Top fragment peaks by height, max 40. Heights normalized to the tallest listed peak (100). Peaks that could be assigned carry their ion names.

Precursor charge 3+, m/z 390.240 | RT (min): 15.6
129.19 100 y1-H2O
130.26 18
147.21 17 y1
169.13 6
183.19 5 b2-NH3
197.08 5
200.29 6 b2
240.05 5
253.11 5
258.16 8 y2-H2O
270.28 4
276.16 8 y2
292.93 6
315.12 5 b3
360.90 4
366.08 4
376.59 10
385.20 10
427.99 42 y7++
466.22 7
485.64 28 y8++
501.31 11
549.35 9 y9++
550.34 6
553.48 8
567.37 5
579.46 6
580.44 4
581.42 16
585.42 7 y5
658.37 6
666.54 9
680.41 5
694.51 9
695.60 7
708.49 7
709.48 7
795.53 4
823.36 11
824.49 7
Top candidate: AKDLRPVIEK
Probability: 0.99
Other candidates: n/a
PTMs: none | Monoisotopic mass: 1167.6976 Da | Explained intensity: 53% | Bond coverage: 6 of 9 | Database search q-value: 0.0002 | Protein match: Large ribosomal subunit protein bL17 (rplQ, A9W4R4) | Organism: Methylorubrum extorquens | Measured neutral mass: 1167.698 Da

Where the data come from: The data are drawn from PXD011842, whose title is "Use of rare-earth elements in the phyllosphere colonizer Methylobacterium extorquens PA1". Sample origin: Methylorubrum extorquens PA1. Cleavage enzyme: trypsin. Spectra were acquired by HCD fragmentation; the instrument was Orbitrap Fusion. Expect fragment mass errors of up to 0.5 m/z.